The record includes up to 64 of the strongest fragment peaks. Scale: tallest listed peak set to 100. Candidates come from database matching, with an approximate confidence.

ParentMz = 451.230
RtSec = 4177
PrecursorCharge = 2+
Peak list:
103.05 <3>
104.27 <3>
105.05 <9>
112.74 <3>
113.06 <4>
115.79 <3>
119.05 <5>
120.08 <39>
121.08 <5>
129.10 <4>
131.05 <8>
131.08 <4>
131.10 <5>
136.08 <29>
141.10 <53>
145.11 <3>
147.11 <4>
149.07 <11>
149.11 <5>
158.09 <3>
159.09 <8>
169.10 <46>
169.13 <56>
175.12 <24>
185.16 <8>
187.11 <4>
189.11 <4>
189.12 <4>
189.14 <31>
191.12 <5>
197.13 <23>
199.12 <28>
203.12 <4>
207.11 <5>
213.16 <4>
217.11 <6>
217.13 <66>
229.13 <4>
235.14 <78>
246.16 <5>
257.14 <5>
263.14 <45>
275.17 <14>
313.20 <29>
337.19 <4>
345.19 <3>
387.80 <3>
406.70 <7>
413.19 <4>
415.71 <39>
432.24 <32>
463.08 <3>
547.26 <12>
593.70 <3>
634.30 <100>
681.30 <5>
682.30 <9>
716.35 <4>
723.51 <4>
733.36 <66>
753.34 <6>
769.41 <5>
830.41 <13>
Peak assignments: 634.30 = y5 | 733.36 = y6 | 169.13 = PV-CO internal | 141.10 = a2 | 169.10 = b2 | 415.71 = y7 2+ | 432.24 = y3 | 175.12 = y1 | 197.13 = PV internal | 830.41 = y7 | 547.26 = y4 | 159.09 = imm(W) | 406.70 = y7-H2O 2+ | 246.16 = y2 | 229.13 = y2-NH3 | 337.19 = b4-H2O | 187.11 = VS internal | 158.09 = y1-NH3
Likeliest peptide: APVSDWAR (prob. 99%)
Modifications: none
Formula: C40H60N12O12
Calculated monoisotopic mass: 900.4454 Da
Intensity explained: 49%
Cleavages seen: 7 of 7
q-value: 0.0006
Observed mass: 900.445 Da

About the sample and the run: This sample is of Physcomitrium patens origin. Enzyme used for proteolysis: trypsin. Fragmentation was carried out by HCD, with Q Exactive as the instrument.